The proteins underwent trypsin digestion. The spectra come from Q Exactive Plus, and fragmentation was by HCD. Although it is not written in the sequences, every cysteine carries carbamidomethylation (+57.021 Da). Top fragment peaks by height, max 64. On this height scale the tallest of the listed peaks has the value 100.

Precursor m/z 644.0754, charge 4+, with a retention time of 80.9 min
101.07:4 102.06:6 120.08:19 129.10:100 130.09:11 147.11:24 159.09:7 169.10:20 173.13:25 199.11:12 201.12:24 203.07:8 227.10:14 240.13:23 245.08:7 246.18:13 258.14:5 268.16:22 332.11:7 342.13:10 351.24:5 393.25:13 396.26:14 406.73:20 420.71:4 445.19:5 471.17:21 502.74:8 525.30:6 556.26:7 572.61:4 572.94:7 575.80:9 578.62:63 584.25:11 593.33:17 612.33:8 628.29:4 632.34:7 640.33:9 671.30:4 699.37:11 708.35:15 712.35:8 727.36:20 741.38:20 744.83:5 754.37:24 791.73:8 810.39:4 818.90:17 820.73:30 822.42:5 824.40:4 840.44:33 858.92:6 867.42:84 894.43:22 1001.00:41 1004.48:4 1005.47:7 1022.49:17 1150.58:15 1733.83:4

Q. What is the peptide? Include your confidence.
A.
  ISDEKPAVPEDEIKQWDAEFVK [99%]

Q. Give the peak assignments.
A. 101.07 -> imm Q | 102.06 -> imm E | 120.08 -> imm F | 129.10 -> y1-H2O+ | 130.09 -> y1-NH3+ | 147.11 -> y1+ | 159.09 -> imm W | 169.10 -> internal PA | 173.13 -> a2+ | 199.11 -> internal PE-CO | 201.12 -> b2+ | 203.07 -> internal SD | 227.10 -> internal PE | 240.13 -> internal EK-H2O | 245.08 -> internal DE | 246.18 -> y2+ | 258.14 -> internal EK | 268.16 -> internal PAV | 332.11 -> internal SDE | 342.13 -> internal PED | 393.25 -> y3+ | 396.26 -> internal KPAV | 445.19 -> b4+ | 471.17 -> internal PEDE | 502.74 -> y8-H2O++ | 556.26 -> b5-NH3+ | 575.80 -> y9++ | 578.62 -> y14+++ | 584.25 -> internal PEDEI | 593.33 -> y5+ | 632.34 -> y10++ | 708.35 -> y6+ | 712.35 -> b13++ | 741.38 -> b7+ | 754.37 -> y12++ | 791.73 -> y20+++ | 810.39 -> y13-NH3++ | 818.90 -> y13++ | 820.73 -> y21+++ | 840.44 -> b8+ | 858.92 -> y14-NH3++ | 867.42 -> y14++ | 894.43 -> y7+ | 1001.00 -> y17++ | 1004.48 -> y8-H2O+ | 1005.47 -> y8-NH3+ | 1022.49 -> y8+ | 1150.58 -> y9+ | 1733.83 -> y14+

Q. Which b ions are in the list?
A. b2, b4, b7, b8 and b13.

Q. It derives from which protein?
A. SKP1 component dimerisation domain-containing protein (AXG93_4874s1110, A0A176WES8), residues 259 to 280.